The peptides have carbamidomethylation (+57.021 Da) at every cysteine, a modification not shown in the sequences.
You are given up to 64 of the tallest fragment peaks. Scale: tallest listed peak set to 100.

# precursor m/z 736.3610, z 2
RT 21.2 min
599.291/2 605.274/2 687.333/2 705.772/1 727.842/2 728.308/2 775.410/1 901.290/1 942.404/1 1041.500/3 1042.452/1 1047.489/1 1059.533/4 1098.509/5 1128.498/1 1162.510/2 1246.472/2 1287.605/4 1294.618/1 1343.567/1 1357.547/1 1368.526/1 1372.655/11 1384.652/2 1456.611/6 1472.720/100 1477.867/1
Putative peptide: VPLDDSEDAVVANK
Reliability: strong, 85%
Not ruled out: none
Modifications: none | Theoretical neutral mass: 1470.7202 Da | Precursor error: -8.7 ppm | Intensity explained: 11% | Bonds covered: 4 of 13 | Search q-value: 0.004 | Taxon: Periconia digitata | Precursor neutral mass: 1470.707 Da | Peptide ends: one end was not made by the enzyme
Marked peaks:
  727.842 precursor-NH3^2
  942.404 b9
  1047.489 y10
  1162.510 y11
  1372.655 y13

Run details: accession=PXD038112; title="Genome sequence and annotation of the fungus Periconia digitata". The sample is from Periconia digitata. Protease: trypsin. MS instrument: timsTOF Pro.